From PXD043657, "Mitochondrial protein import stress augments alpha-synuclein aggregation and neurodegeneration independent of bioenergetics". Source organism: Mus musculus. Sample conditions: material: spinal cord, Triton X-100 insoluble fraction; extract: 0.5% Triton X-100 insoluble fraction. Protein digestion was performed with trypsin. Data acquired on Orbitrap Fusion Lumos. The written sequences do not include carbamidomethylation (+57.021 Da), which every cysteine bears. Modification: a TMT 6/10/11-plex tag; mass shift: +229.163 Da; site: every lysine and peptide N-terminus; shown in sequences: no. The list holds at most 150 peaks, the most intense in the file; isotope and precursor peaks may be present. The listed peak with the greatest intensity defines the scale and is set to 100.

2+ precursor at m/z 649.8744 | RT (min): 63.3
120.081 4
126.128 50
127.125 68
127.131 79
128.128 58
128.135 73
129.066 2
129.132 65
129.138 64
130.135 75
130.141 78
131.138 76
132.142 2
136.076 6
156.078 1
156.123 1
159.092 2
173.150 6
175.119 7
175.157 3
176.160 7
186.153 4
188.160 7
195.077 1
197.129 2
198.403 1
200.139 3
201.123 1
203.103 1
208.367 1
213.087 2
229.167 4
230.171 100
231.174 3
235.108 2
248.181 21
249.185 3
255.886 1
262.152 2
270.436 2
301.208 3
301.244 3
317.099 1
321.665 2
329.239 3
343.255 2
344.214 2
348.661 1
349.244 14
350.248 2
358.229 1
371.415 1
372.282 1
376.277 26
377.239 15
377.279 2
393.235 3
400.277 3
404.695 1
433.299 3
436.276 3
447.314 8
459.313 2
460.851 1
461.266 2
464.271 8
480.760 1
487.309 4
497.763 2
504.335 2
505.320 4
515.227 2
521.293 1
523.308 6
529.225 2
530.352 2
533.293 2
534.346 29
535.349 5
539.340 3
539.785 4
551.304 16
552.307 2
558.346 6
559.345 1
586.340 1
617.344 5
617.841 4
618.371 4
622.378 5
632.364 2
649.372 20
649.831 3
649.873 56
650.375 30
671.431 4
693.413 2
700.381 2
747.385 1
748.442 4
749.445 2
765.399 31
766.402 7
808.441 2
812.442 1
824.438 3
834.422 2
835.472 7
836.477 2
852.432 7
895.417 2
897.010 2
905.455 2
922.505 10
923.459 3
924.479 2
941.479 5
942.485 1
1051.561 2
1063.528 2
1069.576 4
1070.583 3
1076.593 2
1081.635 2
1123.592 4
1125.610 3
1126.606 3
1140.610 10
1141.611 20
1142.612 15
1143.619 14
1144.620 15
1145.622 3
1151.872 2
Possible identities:
* FSSVDSAK 99%
Molecular formula: C52[13C]8H97N11[15N]2O18; Calculated mass: 1297.7284 Da; Precursor mass error: +4.5 ppm; Matched intensity: 77%; Taxon: Mus musculus; Order taken from the database: V4-D5
Peak labels: 120.081 is Imm-F, 126.128 is reporter ion, 127.125 is reporter ion, 127.131 is reporter ion, 128.128 is reporter ion, 128.135 is reporter ion, 129.132 is reporter ion, 129.138 is reporter ion, 130.135 is reporter ion, 130.141 is reporter ion, 131.138 is reporter ion, 132.142 is reporter ion isotope, 230.171 is intact tag, 231.174 is intact tag isotope, 349.244 is a1, 350.248 is a1 isotope, 376.277 is y1, 377.239 is b1, 377.279 is y1 isotope, 436.276 is a2, 447.314 is y2, 464.271 is b2, 523.308 is a3, 533.293 is b3-H2O, 534.346 is y3, 535.349 is y3 isotope, 551.304 is b3, 552.307 is b3 isotope, 632.364 is b4-H2O, 649.873 is parent 2+, 650.375 is parent 2+ isotope, 747.385 is b5-H2O, 748.442 is y5, 749.445 is y5 isotope, 765.399 is b5, 766.402 is b5 isotope, 824.438 is a6, 834.422 is b6-H2O, 835.472 is y6, 836.477 is y6 isotope, 852.432 is b6, 905.455 is b7-H2O, 922.505 is y7